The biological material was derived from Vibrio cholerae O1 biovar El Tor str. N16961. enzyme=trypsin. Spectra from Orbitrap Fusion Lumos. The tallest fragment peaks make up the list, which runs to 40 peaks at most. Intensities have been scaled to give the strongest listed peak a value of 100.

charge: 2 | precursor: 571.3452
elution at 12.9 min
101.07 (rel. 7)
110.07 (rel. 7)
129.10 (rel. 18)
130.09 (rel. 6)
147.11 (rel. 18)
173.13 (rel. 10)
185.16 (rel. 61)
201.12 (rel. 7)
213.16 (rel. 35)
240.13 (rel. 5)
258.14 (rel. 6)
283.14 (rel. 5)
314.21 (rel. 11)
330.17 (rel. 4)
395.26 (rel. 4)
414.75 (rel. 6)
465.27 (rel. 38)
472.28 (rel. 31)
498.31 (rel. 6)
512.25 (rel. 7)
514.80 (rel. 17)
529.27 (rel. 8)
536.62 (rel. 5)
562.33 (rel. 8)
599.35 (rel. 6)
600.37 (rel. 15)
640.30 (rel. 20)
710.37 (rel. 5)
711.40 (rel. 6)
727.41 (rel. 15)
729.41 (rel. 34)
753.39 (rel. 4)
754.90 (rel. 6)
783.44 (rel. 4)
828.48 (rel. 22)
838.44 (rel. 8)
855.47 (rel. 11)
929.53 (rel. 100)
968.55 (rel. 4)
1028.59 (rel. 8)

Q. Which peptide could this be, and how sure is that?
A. IVTVEKPVEK 99%

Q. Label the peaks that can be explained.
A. 929.53: y8, 185.16: a2, 465.27: y8^2+, 213.16: b2, 729.41: y6, 472.28: y4, 828.48: y7, 147.11: y1, 129.10: y1-H2O, 514.80: y9^2+, 600.37: y5, 314.21: b3, 173.13: int(VT-CO), 1028.59: y9, 562.33: precursor-H2O^2+, 201.12: int(VT), 414.75: y7^2+, 711.40: y6-H2O, 258.14: y2-H2O, 130.09: y1-NH3, 330.17: int(TVE), 395.26: b4-H2O